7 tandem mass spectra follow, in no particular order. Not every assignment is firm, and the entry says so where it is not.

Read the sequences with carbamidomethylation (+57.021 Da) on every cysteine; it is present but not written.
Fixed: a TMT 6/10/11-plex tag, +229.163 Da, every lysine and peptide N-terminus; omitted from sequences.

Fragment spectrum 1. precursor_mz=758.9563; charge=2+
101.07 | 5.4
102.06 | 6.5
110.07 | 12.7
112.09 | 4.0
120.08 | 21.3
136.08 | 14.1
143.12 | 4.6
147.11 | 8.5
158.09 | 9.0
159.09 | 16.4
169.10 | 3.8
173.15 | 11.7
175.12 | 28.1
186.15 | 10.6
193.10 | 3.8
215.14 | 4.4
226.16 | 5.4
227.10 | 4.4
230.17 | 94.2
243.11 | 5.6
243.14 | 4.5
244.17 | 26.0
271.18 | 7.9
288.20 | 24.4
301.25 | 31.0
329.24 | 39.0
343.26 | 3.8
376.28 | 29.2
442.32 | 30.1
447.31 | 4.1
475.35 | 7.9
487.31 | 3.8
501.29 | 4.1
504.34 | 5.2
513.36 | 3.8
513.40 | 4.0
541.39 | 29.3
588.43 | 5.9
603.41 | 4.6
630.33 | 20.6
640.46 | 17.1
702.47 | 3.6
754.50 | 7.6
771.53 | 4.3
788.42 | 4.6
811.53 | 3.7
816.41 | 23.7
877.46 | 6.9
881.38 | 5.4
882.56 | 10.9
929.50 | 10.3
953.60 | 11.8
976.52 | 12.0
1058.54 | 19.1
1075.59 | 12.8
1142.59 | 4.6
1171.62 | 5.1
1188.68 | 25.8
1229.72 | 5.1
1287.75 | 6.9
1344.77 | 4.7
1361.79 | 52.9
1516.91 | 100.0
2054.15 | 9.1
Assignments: prec at 1516.91, tag ion at 230.17, b1 at 329.24, a1 at 301.25, b2 at 442.32, b3 at 541.39, y1 at 175.12, y10 at 1188.68, y2 at 288.20, Imm-F at 120.08, b4 at 640.46, y9 at 1075.59, y8 at 976.52, b7 at 953.60, b6 at 882.56, y1-NH3 at 158.09, y2-NH3 at 271.18, b5 at 754.50, y7 at 877.46, Imm-E at 102.06, Imm-Q at 101.07, b9 at 1229.72, a3 at 513.40, Imm-R-NH3 at 112.09
What it could be:
- VLVVNQAFELR (confident)
Intensity explained: 58%; Bond coverage: 9 of 10; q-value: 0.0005; Taxon: Cupriavidus necator; Measured neutral mass: 1515.898 Da

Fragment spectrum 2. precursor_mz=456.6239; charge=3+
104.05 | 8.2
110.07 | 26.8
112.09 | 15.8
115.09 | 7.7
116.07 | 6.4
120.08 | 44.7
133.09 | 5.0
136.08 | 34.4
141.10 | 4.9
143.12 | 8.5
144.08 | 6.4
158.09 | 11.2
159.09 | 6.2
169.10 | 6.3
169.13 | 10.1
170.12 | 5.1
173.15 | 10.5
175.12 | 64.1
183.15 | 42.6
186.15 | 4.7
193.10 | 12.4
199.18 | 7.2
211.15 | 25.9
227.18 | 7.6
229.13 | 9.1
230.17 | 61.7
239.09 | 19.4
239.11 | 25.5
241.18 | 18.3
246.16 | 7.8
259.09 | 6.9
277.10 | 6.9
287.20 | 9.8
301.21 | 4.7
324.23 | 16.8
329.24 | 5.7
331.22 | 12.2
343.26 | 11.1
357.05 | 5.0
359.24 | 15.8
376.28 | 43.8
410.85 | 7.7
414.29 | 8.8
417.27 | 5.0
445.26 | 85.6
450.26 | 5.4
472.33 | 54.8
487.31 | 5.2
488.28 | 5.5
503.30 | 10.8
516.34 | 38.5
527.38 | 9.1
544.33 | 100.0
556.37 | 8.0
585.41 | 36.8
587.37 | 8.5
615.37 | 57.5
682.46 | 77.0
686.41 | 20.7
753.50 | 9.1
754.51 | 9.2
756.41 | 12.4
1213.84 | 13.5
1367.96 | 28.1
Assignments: b3 at 544.33, b2 at 445.26, y6 at 682.46, y1 at 175.12, tag ion at 230.17, b4 at 615.37, y4 at 472.33, int(PL-CO) at 183.15, a3 at 516.34, y5 at 585.41, int(PL) at 211.15, b5 at 686.41, int(PLL) at 324.23, y3 at 359.24, Imm-R-NH3 at 112.09, b1 at 331.22, y1-NH3 at 158.09, y2-NH3 at 229.13, y7 at 753.50, a4 at 587.37, y2 at 246.16, int(LL) at 227.18, int(LL-CO) at 199.18, int(AP) at 169.10, a2 at 417.27, int(AP-CO) at 141.10
What it could be:
- TNVAAPLLLAR (confident)
Intensity explained: 63%; Bond coverage: 10 of 10; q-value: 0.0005; Taxon: Cupriavidus necator; Measured neutral mass: 1366.850 Da

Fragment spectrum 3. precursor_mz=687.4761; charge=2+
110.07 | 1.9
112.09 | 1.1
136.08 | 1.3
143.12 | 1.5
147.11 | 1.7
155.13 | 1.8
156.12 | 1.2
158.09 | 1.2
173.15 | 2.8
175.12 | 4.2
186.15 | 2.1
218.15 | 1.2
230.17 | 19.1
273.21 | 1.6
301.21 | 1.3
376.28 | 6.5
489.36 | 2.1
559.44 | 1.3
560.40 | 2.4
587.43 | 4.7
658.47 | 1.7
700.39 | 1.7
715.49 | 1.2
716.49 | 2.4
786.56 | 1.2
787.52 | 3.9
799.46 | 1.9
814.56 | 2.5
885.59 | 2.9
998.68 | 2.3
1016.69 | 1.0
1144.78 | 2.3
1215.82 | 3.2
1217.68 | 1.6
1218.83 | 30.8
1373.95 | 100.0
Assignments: prec at 1373.95, tag ion at 230.17, y1 at 376.28, b1 at 587.43, y6 at 787.52, b5 at 885.59, b4 at 814.56, y5 at 716.49, y3 at 560.40, b6 at 998.68, y2 at 489.36, b2 at 658.47, a1 at 559.44, a4 at 786.56, b3 at 715.49
What it could be:
- KAGVALK (confident)
Intensity explained: 70%; Bond coverage: 6 of 6; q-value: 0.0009; Taxon: Cupriavidus necator; Measured neutral mass: 1372.938 Da

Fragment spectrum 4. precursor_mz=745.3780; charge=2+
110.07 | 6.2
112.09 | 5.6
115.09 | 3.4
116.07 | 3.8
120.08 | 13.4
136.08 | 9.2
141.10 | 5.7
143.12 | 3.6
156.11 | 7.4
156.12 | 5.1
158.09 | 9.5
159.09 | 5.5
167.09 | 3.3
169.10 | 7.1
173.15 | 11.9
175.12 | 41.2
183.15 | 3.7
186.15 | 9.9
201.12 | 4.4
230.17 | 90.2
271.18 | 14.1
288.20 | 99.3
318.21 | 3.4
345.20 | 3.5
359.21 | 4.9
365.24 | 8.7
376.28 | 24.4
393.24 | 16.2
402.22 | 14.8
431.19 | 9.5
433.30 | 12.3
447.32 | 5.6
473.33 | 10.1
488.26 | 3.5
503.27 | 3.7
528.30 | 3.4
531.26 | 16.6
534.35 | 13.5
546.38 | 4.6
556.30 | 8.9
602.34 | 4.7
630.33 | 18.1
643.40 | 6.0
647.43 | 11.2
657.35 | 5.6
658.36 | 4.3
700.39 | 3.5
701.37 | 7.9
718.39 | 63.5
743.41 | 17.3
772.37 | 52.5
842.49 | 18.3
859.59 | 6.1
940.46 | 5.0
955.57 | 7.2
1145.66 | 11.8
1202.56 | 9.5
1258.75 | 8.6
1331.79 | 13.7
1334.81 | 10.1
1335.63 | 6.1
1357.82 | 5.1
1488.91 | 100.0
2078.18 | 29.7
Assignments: y2 at 288.20, tag ion at 230.17, y6 at 718.39, b4 at 772.37, y1 at 175.12, b1 at 393.24, y2-NH3 at 271.18, Imm-F at 120.08, int(DPAF) at 431.19, b8 at 1202.56, y1-NH3 at 158.09, Imm-Y at 136.08, b2 at 556.30, a1 at 365.24, y6-NH3 at 701.37, b3 at 657.35, Imm-R-NH3 at 112.09, b6 at 940.46, y6-H2O at 700.39, a2 at 528.30
What it could be:
- YYTDPAFDLR (confident)
Intensity explained: 50%; Bond coverage: 7 of 9; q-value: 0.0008; Taxon: Cupriavidus necator; Measured neutral mass: 1488.741 Da

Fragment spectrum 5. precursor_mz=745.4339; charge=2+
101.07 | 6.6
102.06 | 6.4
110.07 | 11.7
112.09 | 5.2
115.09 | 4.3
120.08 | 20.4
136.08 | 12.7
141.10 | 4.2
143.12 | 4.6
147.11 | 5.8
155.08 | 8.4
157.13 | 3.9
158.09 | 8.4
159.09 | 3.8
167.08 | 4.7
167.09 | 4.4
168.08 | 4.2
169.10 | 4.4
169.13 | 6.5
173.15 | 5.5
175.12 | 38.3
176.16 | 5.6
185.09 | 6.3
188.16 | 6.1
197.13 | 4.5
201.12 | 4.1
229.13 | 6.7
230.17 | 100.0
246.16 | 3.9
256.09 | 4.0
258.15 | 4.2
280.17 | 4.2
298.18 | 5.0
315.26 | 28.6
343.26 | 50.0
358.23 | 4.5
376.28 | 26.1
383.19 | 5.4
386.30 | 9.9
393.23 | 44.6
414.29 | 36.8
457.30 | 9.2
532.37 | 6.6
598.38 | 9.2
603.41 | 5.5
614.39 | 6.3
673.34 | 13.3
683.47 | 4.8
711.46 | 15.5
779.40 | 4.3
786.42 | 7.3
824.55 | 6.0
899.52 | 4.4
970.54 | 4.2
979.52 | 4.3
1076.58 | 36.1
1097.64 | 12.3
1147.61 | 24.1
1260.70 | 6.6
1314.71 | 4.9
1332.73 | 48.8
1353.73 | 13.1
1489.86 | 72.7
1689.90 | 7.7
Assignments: tag ion at 230.17, prec at 1489.86, b1 at 343.26, y3 at 393.23, y1 at 175.12, b2 at 414.29, y10 at 1076.58, a1 at 315.26, y11 at 1147.61, Imm-F at 120.08, b5 at 711.46, b9 at 1097.64, a2 at 386.30, b4 at 598.38, y1-NH3 at 158.09, y2-NH3 at 229.13, int(PS) at 185.09, b6 at 824.55, Imm-R-NH3 at 112.09, int(PSI) at 298.18, a5 at 683.47, int(PS-H2O) at 167.08, int(AP) at 169.10, y9 at 979.52, y7 at 779.40, int(PSI-H2O) at 280.17, int(AP-CO) at 141.10, int(SI) at 201.12, y2 at 246.16
What it could be:
- LAPSILSADFAR (tentative)
- IAPSILSADFAR (tentative)
Mass alone cannot separate the I and L versions.
Measured neutral mass: 1488.853 Da

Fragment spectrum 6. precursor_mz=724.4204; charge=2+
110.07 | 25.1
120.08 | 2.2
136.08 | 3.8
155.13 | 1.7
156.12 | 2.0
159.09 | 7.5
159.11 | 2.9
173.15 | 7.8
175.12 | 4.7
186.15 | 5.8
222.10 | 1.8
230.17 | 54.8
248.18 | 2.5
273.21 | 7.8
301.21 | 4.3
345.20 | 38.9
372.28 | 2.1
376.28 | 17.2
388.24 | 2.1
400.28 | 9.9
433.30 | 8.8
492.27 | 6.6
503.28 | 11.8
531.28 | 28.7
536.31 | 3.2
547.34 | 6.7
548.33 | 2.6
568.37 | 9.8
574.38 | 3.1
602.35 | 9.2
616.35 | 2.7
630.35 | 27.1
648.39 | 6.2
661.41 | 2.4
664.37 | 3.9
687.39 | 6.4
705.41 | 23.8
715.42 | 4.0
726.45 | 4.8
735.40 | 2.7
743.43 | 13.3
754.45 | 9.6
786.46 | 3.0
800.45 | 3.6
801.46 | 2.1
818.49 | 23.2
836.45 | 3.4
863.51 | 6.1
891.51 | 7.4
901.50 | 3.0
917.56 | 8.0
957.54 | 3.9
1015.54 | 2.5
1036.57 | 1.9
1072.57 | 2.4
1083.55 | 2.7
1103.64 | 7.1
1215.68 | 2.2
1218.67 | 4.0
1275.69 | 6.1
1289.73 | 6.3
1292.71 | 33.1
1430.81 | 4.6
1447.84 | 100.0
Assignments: prec at 1447.84, tag ion at 230.17, b1 at 345.20, b2 at 531.28, b3 at 630.35, y5 at 705.41, y6 at 818.49, y1 at 376.28, b4 at 743.43, a2 at 503.28, a3 at 602.35, y2 at 433.30, y7 at 917.56, Imm-W at 159.09, y8 at 1103.64, y3 at 547.34, y4 at 648.39, prec-H2O 2+ at 715.42, b5 at 800.45, b6 at 901.50, b7 at 1015.54, b8 at 1072.57, y6-NH3 at 801.46
What it could be:
- DWVLGTNGK (confident)
Intensity explained: 64%; Bond coverage: 8 of 8; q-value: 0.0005; Taxon: Cupriavidus necator; Measured neutral mass: 1446.826 Da

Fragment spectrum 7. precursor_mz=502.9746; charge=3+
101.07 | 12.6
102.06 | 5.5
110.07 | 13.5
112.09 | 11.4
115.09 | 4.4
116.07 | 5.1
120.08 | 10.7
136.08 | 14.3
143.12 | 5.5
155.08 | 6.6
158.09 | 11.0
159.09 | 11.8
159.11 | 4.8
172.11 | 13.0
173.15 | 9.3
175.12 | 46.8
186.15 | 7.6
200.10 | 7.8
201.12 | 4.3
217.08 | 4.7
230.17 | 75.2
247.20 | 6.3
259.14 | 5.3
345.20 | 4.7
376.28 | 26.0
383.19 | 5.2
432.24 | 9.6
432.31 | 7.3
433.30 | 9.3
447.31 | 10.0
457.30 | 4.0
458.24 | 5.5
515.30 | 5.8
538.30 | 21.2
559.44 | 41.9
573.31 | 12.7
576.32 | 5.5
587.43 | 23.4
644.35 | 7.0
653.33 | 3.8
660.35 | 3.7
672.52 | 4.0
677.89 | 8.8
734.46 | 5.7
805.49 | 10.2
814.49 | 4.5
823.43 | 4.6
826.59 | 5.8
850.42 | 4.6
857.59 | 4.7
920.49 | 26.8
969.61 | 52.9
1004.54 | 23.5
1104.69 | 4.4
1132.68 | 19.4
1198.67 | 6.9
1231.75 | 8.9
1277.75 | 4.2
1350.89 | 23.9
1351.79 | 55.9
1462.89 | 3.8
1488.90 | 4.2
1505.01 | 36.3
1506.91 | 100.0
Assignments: prec at 1506.91, tag ion at 230.17, b5 at 969.61, y1 at 175.12, a1 at 559.44, y8 at 920.49, b1 at 587.43, y4 at 538.30, b6 at 1132.68, Imm-Y at 136.08, Imm-R-NH3 at 112.09, y1-NH3 at 158.09, b7 at 1231.75, y2-NH3 at 259.14, int(PGLD) at 383.19, y7 at 823.43, a6 at 1104.69, y5 at 653.33
What it could be:
- KPGLDYVTR (confident)
Intensity explained: 51%; Bond coverage: 7 of 8; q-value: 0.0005; Taxon: Cupriavidus necator; Measured neutral mass: 1505.902 Da

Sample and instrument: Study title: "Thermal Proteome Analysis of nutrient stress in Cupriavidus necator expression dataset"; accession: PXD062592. Sample source (organism): Cupriavidus necator H16. The proteins were cleaved with trypsin. Source instrument: Q Exactive. These are deconvoluted peaks, so an ion of higher charge, the precursor included, can appear at its 1+ m/z.